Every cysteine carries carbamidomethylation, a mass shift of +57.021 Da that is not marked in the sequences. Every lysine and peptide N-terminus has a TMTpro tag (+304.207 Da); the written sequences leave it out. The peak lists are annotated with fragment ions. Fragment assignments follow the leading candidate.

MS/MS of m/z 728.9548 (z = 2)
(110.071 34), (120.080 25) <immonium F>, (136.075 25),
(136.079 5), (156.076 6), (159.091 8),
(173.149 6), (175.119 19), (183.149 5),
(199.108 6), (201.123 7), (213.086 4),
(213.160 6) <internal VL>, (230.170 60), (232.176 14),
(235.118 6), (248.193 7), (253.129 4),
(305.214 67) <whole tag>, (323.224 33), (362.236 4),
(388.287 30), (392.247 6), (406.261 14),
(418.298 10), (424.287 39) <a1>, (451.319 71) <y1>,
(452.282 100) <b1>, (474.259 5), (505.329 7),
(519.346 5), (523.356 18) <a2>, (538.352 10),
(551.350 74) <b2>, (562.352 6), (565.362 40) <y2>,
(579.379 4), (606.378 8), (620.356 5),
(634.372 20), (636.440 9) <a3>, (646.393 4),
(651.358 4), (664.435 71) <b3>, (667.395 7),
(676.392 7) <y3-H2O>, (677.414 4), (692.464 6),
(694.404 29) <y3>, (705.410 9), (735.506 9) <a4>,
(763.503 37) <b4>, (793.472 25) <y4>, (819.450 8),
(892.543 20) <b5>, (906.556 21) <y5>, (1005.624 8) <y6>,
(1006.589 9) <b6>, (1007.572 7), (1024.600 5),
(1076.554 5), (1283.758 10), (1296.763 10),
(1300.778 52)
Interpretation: FVLVENK (confidence 0.99)
Modifications: only the fixed ones | Elemental formula: C56[13C]14H115N11[15N]4O17 | Theoretical neutral mass: 1455.8946 Da | Error: +0.3 ppm | Bonds covered: 6 of 6 | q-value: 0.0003 | From protein: Starch-binding domain-containing protein 1 (Stbd1, Q8C7E7) | Position in protein: 303-309 | Taxon: Mus musculus

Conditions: Source organism: Mus musculus. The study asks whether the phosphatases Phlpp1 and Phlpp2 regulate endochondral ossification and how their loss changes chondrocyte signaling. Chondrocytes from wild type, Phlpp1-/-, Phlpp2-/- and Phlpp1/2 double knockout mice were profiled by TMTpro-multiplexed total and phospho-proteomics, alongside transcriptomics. Sample conditions: material: chondrocytes; extract: total protein (unenriched); fraction: 05. The digesting enzyme was trypsin. Mass spectrometer: Orbitrap Fusion Lumos.